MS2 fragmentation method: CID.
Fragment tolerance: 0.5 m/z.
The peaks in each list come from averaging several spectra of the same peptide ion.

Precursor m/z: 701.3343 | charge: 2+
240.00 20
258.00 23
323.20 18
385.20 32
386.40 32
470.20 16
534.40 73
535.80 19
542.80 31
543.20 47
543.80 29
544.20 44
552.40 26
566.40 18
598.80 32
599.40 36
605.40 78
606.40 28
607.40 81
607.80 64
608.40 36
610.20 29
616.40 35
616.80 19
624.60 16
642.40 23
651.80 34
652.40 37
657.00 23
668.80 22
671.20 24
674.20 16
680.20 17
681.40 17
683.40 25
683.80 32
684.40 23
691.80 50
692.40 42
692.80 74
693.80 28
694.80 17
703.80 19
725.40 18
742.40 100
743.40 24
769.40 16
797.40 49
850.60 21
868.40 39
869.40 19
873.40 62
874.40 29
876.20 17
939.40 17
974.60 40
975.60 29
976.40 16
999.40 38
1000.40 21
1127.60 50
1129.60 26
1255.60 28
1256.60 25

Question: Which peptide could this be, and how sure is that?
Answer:
- VAEQTMHAMQQK (99%)

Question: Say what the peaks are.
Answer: y4 534.40 | y5 605.40 | y6 742.40 | y7 873.40 | y8 974.60 | y10^2+ 616.40 | y11^2+ 651.80 | b7 797.40 | b8 868.40 | b9 999.40 | b10 1127.60 | b11 1255.60 | y3-H2O 385.20 | y6-NH3 725.40 | b6-H2O 642.40 | prec-H2O^2+ 692.80 | y5 13C 606.40 | y6 13C 743.40 | b8 13C 869.40 | y7 13C 874.40 | y8 13C 975.60 | b9 13C 1000.40 | b11 13C 1256.60